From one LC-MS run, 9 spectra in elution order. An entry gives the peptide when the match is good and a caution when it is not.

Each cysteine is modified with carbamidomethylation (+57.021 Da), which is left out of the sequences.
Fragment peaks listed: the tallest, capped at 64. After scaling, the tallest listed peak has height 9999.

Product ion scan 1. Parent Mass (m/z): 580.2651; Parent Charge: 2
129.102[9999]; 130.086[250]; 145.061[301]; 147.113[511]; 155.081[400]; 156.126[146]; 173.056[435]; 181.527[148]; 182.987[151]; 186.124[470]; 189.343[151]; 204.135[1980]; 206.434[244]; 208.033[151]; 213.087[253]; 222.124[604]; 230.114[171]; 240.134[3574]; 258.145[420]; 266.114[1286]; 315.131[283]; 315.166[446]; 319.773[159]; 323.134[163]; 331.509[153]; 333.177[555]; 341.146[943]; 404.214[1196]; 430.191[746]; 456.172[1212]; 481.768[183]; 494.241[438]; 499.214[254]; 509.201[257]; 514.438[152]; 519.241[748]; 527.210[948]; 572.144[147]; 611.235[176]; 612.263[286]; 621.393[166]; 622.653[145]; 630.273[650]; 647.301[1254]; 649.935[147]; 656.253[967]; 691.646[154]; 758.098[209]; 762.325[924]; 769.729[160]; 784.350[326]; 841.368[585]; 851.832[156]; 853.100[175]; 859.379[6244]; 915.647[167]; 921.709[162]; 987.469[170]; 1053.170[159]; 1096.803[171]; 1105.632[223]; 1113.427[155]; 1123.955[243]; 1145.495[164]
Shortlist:
- [+43.0058]-EKPDQDAEGK, very high, 99%
Modified residues: carbamylation on the N-terminus
Chemical formula: C46H74N14O21
Intensity explained: 72%
Protein: Brain acid soluble protein 1 (BASP1, P80723)
Fragment matches: 129.102 (y1-H2O), 859.379 (y8), 204.135 (y2), 647.301 (y6), 456.172 (int. PDQD), 404.214 (y4), 656.253 (int. PDQDAE), 527.210 (int. PDQDA), 341.146 (int. PDQ), 762.325 (y7), 519.241 (y5), 430.191 (y8^2), 630.273 (y6-NH3), 841.368 (y8-H2O), 333.177 (y3), 147.113 (y1), 186.124 (y2-H2O), 315.166 (y3-H2O), 494.241 (y9^2), 173.056 (b1), 145.061 (a1), 315.131 (int. QDA), 130.086 (y1-NH3), 987.469 (y9)

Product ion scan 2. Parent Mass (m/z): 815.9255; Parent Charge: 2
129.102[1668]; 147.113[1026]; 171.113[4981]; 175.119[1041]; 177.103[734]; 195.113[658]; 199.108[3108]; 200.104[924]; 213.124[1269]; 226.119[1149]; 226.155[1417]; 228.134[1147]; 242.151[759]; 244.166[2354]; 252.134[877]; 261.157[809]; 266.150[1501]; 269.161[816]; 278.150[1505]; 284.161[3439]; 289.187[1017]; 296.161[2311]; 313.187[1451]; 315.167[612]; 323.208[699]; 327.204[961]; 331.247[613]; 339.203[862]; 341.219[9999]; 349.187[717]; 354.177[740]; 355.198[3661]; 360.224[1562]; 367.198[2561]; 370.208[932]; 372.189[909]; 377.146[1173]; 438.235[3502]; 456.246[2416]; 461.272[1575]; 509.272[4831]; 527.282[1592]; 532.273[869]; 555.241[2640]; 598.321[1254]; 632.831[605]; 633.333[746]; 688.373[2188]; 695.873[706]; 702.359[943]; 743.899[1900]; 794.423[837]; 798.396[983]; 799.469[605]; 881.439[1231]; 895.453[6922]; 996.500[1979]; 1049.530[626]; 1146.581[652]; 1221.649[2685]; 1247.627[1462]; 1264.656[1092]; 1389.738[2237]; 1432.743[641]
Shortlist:
- TPPAPK[+43.0058]TPPSSGEPPK, very high, 99%
Modified residues: carbamylation on K6
Chemical formula: C72H115N19O24
Intensity explained: 55%
Protein: Microtubule-associated protein tau (MAPT, P10636)
Fragment matches: 341.219 (y3), 895.453 (y9), 171.113 (a2), 509.272 (b10^2), 199.108 (b2), 555.241 (int. PPSSGE), 367.198 (b4), 244.166 (y2), 296.161 (b3), 996.500 (y10), 129.102 (y1-H2O), 527.282 (y5), 278.150 (b3-H2O), 266.150 (int. PPA), 1247.627 (y12-NH3), 226.155 (y2-H2O), 1264.656 (y12), 147.113 (y1), 798.396 (y8), 370.208 (int. PK[+43.0058]T), 339.203 (a4), 269.161 (int. PK[+43.0058]), 633.333 (y12^2 iso1), 349.187 (b4-H2O), 323.208 (y3-H2O), 195.113 (int. PP), 1432.743 (y14), 632.831 (y12^2)

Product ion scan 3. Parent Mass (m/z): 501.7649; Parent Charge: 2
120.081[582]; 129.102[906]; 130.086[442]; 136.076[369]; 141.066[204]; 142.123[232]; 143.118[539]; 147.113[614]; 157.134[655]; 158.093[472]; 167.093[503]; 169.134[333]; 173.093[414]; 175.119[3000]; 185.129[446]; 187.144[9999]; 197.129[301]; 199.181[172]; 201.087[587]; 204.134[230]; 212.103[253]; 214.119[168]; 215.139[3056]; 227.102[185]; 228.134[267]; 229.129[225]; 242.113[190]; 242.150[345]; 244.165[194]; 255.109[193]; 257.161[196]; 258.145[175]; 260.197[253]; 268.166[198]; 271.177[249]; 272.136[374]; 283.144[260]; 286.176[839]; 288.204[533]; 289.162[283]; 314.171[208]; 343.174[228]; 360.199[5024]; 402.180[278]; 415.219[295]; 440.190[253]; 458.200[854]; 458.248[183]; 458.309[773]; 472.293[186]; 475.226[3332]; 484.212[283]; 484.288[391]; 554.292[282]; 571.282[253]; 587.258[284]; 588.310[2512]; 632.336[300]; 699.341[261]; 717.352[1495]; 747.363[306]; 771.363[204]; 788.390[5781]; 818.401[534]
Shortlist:
- TLAEIN[+0.9840]ANR, very high, 99%
Modified residues: deamidation on N6
Chemical formula: C41H71N13O16
Intensity explained: 76%
Protein: Cytoplasmic dynein 1 intermediate chain 2 (DYNC1I2, Q13409)
Fragment matches: 187.144 (a2), 788.390 (y7), 360.199 (y3), 475.226 (y4), 215.139 (b2), 175.119 (y1), 588.310 (y5), 717.352 (y6), 458.200 (y4-NH3), 286.176 (b3), 157.134 (int. LA-CO), 201.087 (int. AE), 158.093 (y1-NH3), 185.129 (int. LA), 173.093 (int. AE-CO), 272.136 (y2-NH3), 197.129 (b2-H2O), 415.219 (b4), 289.162 (y2), 699.341 (y6-H2O), 571.282 (y5-NH3), 343.174 (y3-NH3), 314.171 (int. LAE), 771.363 (y7-NH3), 268.166 (b3-H2O)

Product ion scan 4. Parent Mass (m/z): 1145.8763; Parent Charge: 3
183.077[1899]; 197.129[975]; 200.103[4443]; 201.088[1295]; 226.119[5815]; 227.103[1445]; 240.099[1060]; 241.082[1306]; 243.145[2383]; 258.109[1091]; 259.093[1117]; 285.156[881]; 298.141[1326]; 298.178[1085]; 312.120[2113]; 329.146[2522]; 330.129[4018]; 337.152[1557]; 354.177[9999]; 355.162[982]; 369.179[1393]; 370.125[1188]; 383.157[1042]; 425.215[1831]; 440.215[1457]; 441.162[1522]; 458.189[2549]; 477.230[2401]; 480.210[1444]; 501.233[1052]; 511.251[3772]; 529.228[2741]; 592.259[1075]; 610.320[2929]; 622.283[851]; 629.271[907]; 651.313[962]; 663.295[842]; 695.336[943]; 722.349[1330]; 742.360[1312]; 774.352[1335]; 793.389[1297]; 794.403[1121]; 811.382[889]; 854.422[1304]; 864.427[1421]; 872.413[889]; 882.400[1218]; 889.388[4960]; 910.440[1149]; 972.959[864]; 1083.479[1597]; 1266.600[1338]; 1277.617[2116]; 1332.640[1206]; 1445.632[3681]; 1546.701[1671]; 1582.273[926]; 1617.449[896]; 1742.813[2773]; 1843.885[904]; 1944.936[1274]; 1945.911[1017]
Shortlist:
- AQEEAPQQPEAAAAVTTPVTPAGHGHPEAN[+0.9840]SNEK, high, 90%
Modified residues: deamidation on N30
Chemical formula: C144H223N43O55
Intensity explained: 69%
Protein: Band 4.1-like protein 1 (EPB41L1, Q9H4G0)
Fragment matches: 354.177 (int. PQQ), 226.119 (int. PAG), 889.388 (y8), 200.103 (b2), 330.129 (int. EEA), 511.251 (int. PEAAAA), 1445.632 (y14), 1742.813 (y17), 529.228 (b5), 458.189 (b4), 329.146 (b3), 477.230 (y4), 1277.617 (y26^2), 312.120 (b3-NH3), 183.077 (b2-NH3), 425.215 (int. APQQ), 1546.701 (y15), 1083.479 (y10), 337.152 (int. QPE-H2O), 441.162 (b4-NH3), 440.215 (int. PEAAA), 369.179 (int. PEAA), 298.141 (int. EAP), 1944.936 (y19), 882.400 (b8), 1332.640 (y27-H2O^2), 298.178 (int. TPV), 592.259 (y5), 501.233 (a5), 355.162 (int. QPE), 651.313 (int. PQQPEA), 1843.885 (y18), 285.156 (int. AAAA), 972.959 (y19^2), 663.295 (y6)

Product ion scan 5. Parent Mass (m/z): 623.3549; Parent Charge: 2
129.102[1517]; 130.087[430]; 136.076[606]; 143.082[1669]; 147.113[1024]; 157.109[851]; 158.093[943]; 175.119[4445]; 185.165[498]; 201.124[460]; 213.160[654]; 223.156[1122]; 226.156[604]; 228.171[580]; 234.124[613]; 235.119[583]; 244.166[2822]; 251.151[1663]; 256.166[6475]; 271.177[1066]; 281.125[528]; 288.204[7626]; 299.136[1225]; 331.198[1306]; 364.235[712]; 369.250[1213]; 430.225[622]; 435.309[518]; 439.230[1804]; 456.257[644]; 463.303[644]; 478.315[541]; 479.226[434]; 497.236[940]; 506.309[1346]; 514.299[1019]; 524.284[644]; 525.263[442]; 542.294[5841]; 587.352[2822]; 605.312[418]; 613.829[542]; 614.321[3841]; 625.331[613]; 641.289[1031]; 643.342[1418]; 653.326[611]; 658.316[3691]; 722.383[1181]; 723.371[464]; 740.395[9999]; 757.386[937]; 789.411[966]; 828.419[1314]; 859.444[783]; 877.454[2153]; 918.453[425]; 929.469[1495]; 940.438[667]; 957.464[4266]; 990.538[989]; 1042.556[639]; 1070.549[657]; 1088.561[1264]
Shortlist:
- [+43.0058]-VILHPTPNSPK, very high, 99%
Modified residues: carbamylation on the N-terminus
Chemical formula: C56H92N16O16
Intensity explained: 53%
Protein: Calcium-dependent secretion activator 1 (CADPS, Q9ULU8)
Fragment matches: 740.395 (y7), 256.166 (b2), 542.294 (y5), 244.166 (y2), 877.454 (y8), 439.230 (y8^2), 143.082 (b1), 251.151 (int. LH), 129.102 (y1-H2O), 643.342 (y6), 506.309 (b4), 331.198 (y3), 299.136 (int. PNS), 369.250 (b3), 722.383 (y7-H2O), 223.156 (int. LH-CO), 147.113 (y1), 990.538 (y9), 497.236 (int. PTPNS), 859.444 (y8-H2O), 364.235 (int. ILH), 524.284 (y5-H2O), 430.225 (y8-H2O^2), 625.331 (y6-H2O), 226.156 (y2-H2O), 235.119 (int. HP), 228.171 (a2), 478.315 (a4), 281.125 (int. PNS-H2O), 723.371 (y7-NH3), 525.263 (y5-NH3), 130.087 (y1-NH3)

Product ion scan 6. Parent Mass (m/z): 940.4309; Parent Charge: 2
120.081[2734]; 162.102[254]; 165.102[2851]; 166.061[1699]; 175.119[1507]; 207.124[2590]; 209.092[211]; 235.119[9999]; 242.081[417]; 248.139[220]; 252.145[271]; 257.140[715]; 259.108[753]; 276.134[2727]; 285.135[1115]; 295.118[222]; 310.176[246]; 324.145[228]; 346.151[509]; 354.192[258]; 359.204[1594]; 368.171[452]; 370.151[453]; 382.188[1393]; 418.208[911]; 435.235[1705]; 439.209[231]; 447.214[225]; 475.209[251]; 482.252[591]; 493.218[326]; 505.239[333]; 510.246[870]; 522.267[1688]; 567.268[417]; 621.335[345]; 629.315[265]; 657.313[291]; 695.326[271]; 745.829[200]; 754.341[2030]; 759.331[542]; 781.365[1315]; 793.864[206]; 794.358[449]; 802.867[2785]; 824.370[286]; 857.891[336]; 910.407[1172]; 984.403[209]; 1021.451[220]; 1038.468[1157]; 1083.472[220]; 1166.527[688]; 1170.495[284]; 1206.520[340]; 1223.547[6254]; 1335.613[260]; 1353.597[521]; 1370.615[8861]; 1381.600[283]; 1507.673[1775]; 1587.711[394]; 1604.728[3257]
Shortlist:
- FQPHFGQQECVSPYR, very high, 99%
Modified residues: only the fixed ones
Chemical formula: C84H118N24O24S
Intensity explained: 84%
Protein: Adenomatous polyposis coli protein (APC, P25054)
Fragment matches: 235.119 (int. PH), 1370.615 (y11), 1223.547 (y10), 1604.728 (y13), 802.867 (y13^2), 120.081 (immonium F), 276.134 (b2), 207.124 (int. PH-CO), 754.341 (y12^2), 1507.673 (y12), 435.235 (y3), 522.267 (y4), 175.119 (y1), 382.188 (int. PHF), 781.365 (y6), 910.407 (y7), 1038.468 (y8), 285.135 (int. HF), 418.208 (y3-NH3), 510.246 (b4), 259.108 (b2-NH3), 257.140 (int. HF-CO), 1166.527 (y9), 482.252 (a4), 1353.597 (y11-NH3), 794.358 (y13-NH3^2), 567.268 (int. PHFGQ), 1587.711 (y13-NH3), 621.335 (y5), 1206.520 (y10-NH3), 857.891 (y14-H2O^2), 505.239 (y4-NH3), 493.218 (b4-NH3), 657.313 (b5), 695.326 (int. PHFGQQ), 629.315 (a5), 439.209 (int. PHFG), 248.139 (a2), 793.864 (y13-H2O^2), 745.829 (y12-NH3^2)

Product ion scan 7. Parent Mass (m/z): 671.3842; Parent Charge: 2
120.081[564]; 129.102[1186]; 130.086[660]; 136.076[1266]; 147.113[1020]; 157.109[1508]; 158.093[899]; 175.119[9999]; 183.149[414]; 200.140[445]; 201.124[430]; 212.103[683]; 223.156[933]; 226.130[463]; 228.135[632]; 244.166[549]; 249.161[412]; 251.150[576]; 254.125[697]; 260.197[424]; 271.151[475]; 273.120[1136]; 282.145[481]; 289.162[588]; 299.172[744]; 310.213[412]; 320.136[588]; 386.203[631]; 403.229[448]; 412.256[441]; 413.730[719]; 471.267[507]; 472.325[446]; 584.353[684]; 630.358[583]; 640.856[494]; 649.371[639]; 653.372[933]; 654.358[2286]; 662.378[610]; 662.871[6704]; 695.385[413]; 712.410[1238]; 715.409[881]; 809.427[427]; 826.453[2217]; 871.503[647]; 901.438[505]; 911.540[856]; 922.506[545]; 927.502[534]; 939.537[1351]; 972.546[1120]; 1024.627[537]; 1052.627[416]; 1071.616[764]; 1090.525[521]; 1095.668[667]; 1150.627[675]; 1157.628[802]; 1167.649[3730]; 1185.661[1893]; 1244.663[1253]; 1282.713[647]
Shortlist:
- RNVTLQNIIDR, very high, 99%
Modified residues: none
Chemical formula: C56H100N20O18
Intensity explained: 66%
Fragment matches: 175.119 (y1), 662.871 (p-NH3^2), 1167.649 (b10), 826.453 (b7), 1185.661 (y10), 157.109 (y1-H2O), 939.537 (b8), 712.410 (b6), 273.120 (y2-NH3), 972.546 (y8), 158.093 (y1-NH3), 911.540 (a8), 1071.616 (y9), 413.730 (b7^2), 254.125 (b2-NH3), 584.353 (b5), 1150.627 (b10-NH3), 871.503 (y7), 228.135 (int. NI), 386.203 (y3-NH3), 662.378 (p-H2O^2), 630.358 (y5), 922.506 (b8-NH3), 1024.627 (a9), 471.267 (b4), 271.151 (b2), 403.229 (y3), 200.140 (int. NI-CO), 201.124 (int. VT), 809.427 (b7-NH3), 1052.627 (b9), 695.385 (b6-NH3)

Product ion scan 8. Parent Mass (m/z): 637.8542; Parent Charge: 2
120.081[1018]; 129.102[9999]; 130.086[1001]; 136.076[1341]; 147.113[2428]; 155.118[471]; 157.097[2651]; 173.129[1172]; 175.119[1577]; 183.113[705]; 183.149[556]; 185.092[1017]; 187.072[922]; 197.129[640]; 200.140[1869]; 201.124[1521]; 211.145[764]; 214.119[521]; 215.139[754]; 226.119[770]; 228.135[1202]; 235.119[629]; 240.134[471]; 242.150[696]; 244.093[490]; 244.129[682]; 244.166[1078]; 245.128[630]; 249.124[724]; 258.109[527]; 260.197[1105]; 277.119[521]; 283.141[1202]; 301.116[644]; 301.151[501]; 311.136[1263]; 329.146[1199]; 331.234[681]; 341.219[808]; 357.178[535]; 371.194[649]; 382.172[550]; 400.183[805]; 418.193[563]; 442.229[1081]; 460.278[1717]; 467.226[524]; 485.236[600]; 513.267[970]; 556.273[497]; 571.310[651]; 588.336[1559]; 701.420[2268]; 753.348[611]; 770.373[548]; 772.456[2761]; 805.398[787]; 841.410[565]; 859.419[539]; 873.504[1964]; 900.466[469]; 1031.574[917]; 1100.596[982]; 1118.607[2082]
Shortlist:
- [+43.0058]-ISGTTALQEALK, very high, 99%
Modified residues: carbamylation on the N-terminus
Chemical formula: C54H95N15O20
Intensity explained: 59%
Fragment matches: 129.102 (a1), 772.456 (y7), 157.097 (b1), 147.113 (y1), 701.420 (y6), 1118.607 (y11), 873.504 (y8), 460.278 (y4), 588.336 (y5), 311.136 (int. QEA-H2O), 283.141 (b3-H2O), 329.146 (int. QEA), 260.197 (y2), 442.229 (int. ALQE), 130.086 (y1-NH3), 1100.596 (y11-H2O), 1031.574 (y10), 226.119 (b2-H2O), 242.150 (int. LQ), 244.129 (b2), 331.234 (y3), 571.310 (y5-NH3), 371.194 (int. LQE), 485.236 (b5-H2O), 258.109 (int. QE), 301.151 (b3), 556.273 (b6-H2O)

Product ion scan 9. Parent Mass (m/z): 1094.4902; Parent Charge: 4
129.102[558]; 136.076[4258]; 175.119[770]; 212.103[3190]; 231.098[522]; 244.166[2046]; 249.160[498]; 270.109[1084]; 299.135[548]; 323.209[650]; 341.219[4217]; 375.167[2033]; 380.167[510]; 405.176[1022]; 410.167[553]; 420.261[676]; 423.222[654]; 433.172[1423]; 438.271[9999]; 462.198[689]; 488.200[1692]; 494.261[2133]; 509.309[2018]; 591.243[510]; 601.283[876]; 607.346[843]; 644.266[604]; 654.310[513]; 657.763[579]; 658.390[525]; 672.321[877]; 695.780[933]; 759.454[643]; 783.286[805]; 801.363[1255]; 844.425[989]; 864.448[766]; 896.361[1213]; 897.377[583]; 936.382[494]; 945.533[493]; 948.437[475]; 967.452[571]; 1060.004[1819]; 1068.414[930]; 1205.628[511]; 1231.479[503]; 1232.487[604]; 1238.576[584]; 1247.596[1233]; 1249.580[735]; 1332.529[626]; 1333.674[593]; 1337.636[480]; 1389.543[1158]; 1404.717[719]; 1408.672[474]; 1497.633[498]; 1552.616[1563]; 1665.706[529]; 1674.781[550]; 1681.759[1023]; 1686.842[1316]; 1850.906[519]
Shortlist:
- NQHCGGELGDYTGYIESPNYPGDYPANAECVWHIAPPPK at M+1, low, 50%
- NQHCGGELGDYTGYIESPN[+0.9840]YPGDYPANAECVWHIAPPPK, very low, 35%
Protein: Signal peptide, CUB and EGF-like domain-containing protein 1 (SCUBE1, Q8IWY4)
Fragment matches (best match): 438.271 (y4), 136.076 (immonium Y), 341.219 (y3), 212.103 (int. PN), 244.166 (y2), 375.167 (int. PNY), 509.309 (y5), 1060.004 (y19^2), 1552.616 (b14), 433.172 (int. YPGD), 1686.842 (y15), 896.361 (b8), 1389.543 (b13), 270.109 (int. PGD), 1068.414 (b10), 783.286 (b7), 1404.717 (y12), 462.198 (int. SPNY), 420.261 (y4-H2O), 323.209 (y3-H2O), 759.454 (y7), 1332.529 (b12), 644.266 (int. PNYPGD), 1232.487 (b11 iso1), 1333.674 (y11), 1238.576 (y22-NH3^2), 657.763 (b12-H2O^2), 129.102 (y1-H2O), 299.135 (int. SPN), 1665.706 (b15), 380.167 (b3), 1231.479 (b11), 945.533 (y8)

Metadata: In terms of species, the sample is from Homo sapiens. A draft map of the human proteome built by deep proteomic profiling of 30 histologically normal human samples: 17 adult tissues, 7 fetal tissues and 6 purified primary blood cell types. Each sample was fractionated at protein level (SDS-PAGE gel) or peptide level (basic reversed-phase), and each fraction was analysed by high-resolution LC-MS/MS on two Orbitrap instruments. Experimental condition: clinical group: histologically normal; time: fetal; material: brain; extract: basic reversed-phase peptide fractionation; method: basic reversed-phase fractionation, LTQ Orbitrap Elite; fraction: 10. Enzyme used for proteolysis: trypsin. Precursors were fragmented using HCD.